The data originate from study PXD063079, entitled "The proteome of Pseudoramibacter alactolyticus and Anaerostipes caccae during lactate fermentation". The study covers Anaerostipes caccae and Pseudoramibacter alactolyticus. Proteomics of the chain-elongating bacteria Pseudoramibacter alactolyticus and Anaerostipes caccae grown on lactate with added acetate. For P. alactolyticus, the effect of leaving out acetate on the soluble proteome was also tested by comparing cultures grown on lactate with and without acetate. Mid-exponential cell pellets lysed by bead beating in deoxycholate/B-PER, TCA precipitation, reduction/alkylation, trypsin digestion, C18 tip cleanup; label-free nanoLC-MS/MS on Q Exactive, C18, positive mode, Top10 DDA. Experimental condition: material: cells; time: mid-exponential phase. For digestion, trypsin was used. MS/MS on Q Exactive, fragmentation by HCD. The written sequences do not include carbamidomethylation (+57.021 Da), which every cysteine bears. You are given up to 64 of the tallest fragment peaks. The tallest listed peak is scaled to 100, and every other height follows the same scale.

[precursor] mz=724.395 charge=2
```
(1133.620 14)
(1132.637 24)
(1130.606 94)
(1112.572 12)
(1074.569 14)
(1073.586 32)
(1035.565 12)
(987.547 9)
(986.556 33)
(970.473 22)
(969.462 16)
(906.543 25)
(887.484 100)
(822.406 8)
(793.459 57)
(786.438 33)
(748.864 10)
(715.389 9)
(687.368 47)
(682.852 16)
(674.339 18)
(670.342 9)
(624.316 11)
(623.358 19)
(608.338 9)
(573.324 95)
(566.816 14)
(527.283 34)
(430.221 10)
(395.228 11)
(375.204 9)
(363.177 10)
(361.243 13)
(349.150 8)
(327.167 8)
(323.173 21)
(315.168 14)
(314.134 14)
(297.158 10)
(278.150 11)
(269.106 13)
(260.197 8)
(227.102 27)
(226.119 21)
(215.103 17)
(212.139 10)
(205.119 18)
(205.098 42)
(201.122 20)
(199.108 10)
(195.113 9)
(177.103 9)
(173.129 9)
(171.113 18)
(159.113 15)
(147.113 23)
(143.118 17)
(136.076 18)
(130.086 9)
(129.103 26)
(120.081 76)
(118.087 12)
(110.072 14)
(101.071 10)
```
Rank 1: FGIGSVTVNPDTLK 0.99
PTMs: none
Bond coverage: 11 of 13
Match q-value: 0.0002
Source protein: Fructose-6-phosphate aldolase (ANACAC_02723, B0MGK5)
Position in protein: 181-194
Precursor neutral mass: 1446.775 Da
Interpreted peaks:
```
(1133.620 14) ?
(1132.637 24) ?
(1130.606 94) y11
(1112.572 12) ?
(1074.569 14) ?
(1073.586 32) y10
(1035.565 12) ?
(987.547 9) ?
(986.556 33) y9
(970.473 22) ?
(969.462 16) ?
(906.543 25) ?
(887.484 100) y8
(822.406 8) ?
(793.459 57) ?
(786.438 33) y7
(748.864 10) ?
(715.389 9) precursor-H2O++
(687.368 47) y6
(682.852 16) ?
(674.339 18) ?
(670.342 9) y6-NH3
(624.316 11) ?
(623.358 19) ?
(608.338 9) ?
(573.324 95) y5
(566.816 14) ?
(527.283 34) ?
(430.221 10) ?
(395.228 11) ?
(375.204 9) b4
(363.177 10) ?
(361.243 13) y3
(349.150 8) ?
(327.167 8) ?
(323.173 21) ?
(315.168 14) internal TVN
(314.134 14) internal PDT
(297.158 10) internal TVN-H2O
(278.150 11) ?
(269.106 13) ?
(260.197 8) y2
(227.102 27) ?
(226.119 21) ?
(215.103 17) ?
(212.139 10) ?
(205.119 18) ?
(205.098 42) b2
(201.122 20) internal VT
(199.108 10) ?
(195.113 9) ?
(177.103 9) a2
(173.129 9) internal VT-CO
(171.113 18) internal GI
(159.113 15) ?
(147.113 23) y1
(143.118 17) internal GI-CO
(136.076 18) ?
(130.086 9) y1-NH3
(129.103 26) y1-H2O
(120.081 76) imm. F
(118.087 12) ?
(110.072 14) ?
(101.071 10) ?
```